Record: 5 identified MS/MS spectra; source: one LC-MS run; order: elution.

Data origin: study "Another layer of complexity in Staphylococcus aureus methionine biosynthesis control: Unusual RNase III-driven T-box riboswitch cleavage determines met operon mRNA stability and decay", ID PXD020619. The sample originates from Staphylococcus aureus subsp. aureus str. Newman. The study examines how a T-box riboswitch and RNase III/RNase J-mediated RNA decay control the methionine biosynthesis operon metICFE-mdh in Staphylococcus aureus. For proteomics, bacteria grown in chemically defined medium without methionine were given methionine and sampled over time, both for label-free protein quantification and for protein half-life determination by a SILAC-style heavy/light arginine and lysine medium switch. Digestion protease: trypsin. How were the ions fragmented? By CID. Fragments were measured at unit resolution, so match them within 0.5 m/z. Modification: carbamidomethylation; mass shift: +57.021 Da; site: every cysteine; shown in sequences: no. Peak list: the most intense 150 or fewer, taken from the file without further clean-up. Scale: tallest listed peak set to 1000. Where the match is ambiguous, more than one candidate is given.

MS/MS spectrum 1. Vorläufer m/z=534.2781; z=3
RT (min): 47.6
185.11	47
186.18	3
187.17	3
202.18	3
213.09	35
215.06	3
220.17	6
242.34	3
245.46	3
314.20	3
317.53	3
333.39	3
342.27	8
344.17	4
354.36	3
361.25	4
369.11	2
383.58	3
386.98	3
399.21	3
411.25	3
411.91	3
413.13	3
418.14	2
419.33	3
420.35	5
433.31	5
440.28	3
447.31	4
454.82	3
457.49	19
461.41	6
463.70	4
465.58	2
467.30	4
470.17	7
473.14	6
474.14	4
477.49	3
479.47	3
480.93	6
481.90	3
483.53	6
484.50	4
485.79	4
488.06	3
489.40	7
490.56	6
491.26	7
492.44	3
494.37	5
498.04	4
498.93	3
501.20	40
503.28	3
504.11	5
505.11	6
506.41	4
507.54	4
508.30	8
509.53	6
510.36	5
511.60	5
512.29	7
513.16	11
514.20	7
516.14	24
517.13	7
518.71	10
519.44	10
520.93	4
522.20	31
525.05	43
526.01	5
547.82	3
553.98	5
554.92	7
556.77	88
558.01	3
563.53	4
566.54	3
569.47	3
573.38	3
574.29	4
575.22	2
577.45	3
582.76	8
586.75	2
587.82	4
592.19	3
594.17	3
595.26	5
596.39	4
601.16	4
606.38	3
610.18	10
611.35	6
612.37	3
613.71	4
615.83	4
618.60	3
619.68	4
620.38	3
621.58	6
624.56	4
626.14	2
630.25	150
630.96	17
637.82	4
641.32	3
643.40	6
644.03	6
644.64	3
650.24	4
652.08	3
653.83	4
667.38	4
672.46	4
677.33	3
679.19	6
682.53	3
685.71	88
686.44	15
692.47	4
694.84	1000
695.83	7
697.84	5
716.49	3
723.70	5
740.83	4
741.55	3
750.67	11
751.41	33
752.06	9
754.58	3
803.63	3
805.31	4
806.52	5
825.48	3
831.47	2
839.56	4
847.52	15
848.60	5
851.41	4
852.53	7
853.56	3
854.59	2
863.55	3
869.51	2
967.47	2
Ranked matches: {"VIEFPNAAK[+8.0142]DEHGR[+10.0083]": "good, 90%"}
Residues whose order the peaks leave open: P5-R14
Fragment ions:
y10(2+) 556.77
y11(2+) 630.25
y12(2+) 694.84
y13(2+) 751.41
b2 213.09
y12-18(2+) 685.71

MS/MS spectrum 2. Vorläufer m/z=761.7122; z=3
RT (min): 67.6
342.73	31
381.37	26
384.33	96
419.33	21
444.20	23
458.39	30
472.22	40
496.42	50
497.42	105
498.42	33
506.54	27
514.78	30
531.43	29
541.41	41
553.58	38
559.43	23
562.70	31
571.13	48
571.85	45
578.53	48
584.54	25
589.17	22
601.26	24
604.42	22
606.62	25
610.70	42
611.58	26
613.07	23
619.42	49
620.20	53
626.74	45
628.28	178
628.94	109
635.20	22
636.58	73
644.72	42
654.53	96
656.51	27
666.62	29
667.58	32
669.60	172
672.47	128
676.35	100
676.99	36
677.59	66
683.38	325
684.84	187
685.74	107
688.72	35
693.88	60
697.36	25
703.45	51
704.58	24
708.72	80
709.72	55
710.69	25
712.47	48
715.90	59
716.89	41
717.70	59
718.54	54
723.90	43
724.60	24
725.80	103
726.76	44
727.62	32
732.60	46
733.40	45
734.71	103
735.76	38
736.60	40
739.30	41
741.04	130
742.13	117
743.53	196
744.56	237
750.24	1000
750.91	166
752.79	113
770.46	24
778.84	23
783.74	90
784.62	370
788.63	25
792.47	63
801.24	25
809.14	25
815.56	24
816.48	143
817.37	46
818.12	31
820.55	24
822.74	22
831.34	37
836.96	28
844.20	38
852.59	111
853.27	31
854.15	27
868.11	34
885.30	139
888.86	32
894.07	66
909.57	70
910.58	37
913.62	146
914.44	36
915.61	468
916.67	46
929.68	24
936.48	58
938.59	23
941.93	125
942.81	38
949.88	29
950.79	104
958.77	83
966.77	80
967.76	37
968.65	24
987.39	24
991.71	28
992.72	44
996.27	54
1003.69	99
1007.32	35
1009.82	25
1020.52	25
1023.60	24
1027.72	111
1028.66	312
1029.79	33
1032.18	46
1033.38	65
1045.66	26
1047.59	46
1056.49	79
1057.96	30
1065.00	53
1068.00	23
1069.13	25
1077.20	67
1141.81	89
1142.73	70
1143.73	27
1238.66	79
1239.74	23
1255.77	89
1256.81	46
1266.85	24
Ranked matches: {"YEDR[+10.0083]EIVINNNETGEITQK[+8.0142]": "firm, 99%"}
Residues whose order the peaks leave open: Y1-E5, G14-E15, T17-K19
Fragment ions:
y3 384.33
y4 497.42
y6 683.38
y7 784.62
y8 913.62
y9 1027.72
y10 1141.81
y11 1255.77
y12(2+) 684.84
y13(2+) 734.71
b5 703.45
b6 816.48
b7 915.61
b8 1028.66
b12(2+) 750.24
b16(2+) 950.79
y4 iso1 498.42
b5 iso1 704.58
b6 iso1 817.37
y8 iso1 914.44
b7 iso1 916.67
b8 iso1 1029.79

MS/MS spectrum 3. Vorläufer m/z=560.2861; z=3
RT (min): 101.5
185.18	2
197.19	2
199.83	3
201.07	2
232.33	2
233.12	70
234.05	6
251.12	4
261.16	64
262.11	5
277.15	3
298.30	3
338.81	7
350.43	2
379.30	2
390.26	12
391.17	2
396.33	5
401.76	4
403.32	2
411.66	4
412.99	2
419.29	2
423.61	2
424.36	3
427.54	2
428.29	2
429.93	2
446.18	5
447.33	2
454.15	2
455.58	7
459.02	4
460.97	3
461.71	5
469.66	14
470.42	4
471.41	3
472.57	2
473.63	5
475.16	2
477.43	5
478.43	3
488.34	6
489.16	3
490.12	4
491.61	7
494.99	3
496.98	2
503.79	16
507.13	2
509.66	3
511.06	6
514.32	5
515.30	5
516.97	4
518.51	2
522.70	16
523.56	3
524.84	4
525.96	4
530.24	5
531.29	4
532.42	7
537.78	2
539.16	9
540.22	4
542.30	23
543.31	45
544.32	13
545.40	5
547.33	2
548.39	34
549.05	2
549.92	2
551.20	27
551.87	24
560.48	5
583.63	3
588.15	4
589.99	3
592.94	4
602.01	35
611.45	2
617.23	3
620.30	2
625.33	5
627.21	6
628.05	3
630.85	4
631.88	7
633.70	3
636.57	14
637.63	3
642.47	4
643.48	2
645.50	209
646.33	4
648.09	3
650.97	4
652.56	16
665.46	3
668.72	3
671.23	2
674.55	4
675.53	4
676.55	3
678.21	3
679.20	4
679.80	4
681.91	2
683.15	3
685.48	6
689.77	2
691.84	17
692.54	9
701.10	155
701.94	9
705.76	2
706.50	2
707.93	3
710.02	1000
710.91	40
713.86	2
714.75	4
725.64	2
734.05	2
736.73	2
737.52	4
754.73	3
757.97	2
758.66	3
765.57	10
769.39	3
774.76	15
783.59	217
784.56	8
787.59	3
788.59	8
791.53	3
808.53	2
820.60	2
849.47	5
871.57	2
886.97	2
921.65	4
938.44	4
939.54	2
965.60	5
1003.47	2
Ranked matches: {"LFESTYFDHQILR[+10.0083]": "firm, 99%"}
Residues whose order the peaks leave open: Y6-R13
Fragment ions:
y8(2+) 551.20
y9(2+) 602.01
y10(2+) 645.50
y11(2+) 710.02
y12(2+) 783.59
b2 261.16
y8-18(2+) 542.30
y11-18(2+) 701.10
a2 233.12

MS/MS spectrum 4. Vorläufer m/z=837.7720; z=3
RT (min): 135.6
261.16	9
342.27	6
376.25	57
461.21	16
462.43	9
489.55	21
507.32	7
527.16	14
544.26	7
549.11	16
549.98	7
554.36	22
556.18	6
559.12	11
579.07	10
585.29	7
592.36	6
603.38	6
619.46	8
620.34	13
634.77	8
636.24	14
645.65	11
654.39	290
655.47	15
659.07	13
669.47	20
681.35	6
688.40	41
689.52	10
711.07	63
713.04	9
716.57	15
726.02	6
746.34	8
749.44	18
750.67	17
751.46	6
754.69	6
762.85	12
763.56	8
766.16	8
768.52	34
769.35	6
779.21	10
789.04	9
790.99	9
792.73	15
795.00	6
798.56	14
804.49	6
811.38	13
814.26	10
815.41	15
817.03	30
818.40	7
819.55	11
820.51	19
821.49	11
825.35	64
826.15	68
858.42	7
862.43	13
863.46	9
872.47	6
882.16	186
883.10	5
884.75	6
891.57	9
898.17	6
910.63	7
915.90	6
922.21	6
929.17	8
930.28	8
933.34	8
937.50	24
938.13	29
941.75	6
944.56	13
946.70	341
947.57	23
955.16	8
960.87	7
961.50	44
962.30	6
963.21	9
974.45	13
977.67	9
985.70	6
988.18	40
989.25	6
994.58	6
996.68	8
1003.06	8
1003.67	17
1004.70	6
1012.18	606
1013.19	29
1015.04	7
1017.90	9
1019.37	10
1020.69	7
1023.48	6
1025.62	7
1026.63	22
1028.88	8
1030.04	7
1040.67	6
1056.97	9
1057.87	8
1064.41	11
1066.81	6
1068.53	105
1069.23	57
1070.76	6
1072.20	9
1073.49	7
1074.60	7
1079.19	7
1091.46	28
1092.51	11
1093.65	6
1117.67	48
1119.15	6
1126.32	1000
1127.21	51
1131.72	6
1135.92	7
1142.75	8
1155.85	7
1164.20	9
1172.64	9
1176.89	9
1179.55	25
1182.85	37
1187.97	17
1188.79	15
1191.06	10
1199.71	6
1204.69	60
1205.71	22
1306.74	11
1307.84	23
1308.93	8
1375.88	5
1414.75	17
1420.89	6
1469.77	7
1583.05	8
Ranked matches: {"FIDIMELNDIPLK[+8.0142]YEDVQTAK[+8.0142]": "firm, 99%"}
Residues whose order the peaks leave open: P11-K13, Y14-D16, V17-K21
Fragment ions:
y5 554.36
y8 961.50
y11 1307.84
y11(2+) 654.39
y12(2+) 711.07
y13(2+) 768.52
y14(2+) 825.35
y15(2+) 882.16
y16(2+) 946.70
y17(2+) 1012.18
y18(2+) 1068.53
y19(2+) 1126.32
y20(2+) 1182.85
b3 376.25
b4 489.55
b9 1091.46
b10 1204.69
y16-18(2+) 937.50
y8 iso1 962.30
b9 iso1 1092.51
b10 iso1 1205.71
y11 iso1 1308.93

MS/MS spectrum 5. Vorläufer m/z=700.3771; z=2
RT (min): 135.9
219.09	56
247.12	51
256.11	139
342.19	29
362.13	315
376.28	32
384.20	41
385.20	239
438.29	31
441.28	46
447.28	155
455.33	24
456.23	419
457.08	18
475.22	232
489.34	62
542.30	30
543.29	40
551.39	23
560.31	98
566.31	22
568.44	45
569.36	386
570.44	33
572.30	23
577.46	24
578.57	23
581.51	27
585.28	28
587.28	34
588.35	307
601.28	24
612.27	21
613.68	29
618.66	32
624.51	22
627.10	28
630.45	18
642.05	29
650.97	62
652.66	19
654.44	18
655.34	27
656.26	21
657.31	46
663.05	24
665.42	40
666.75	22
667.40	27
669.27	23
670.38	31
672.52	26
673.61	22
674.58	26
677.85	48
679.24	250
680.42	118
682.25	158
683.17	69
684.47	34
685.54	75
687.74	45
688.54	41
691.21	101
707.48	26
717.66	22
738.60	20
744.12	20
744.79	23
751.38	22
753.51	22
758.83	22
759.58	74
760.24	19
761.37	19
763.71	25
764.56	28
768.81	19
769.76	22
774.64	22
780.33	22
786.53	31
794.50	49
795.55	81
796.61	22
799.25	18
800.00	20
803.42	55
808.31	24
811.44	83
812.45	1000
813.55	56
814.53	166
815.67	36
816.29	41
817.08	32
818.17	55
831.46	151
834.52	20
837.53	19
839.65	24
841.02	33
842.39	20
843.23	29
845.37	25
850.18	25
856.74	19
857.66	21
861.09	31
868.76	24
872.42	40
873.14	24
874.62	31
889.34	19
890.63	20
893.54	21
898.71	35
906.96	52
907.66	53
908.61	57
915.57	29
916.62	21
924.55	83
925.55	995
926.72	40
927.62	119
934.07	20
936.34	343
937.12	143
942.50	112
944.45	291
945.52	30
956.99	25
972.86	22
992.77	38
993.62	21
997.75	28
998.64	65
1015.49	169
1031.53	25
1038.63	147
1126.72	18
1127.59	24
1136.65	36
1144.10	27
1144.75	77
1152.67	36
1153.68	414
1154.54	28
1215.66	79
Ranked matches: {"VFDILNEIAEAR[+10.0083]": "firm, 99%"}
Residues whose order the peaks leave open: V1-F2, N6-E7
Fragment ions:
y2 256.11
y3 385.20
y4 456.23
y5 569.36
y7 812.45
y8 925.55
y9 1038.63
y10 1153.68
b2 247.12
b3 362.13
b4 475.22
b5 588.35
b7 831.46
b8 944.45
b9 1015.49
b11 1215.66
b6-18 684.47
b10-17 1127.59
a4 447.28
a5 560.31
prec-18(2+) 691.21
y4 iso1 457.08
y8 iso1 926.72
b8 iso1 945.52
y10 iso1 1154.54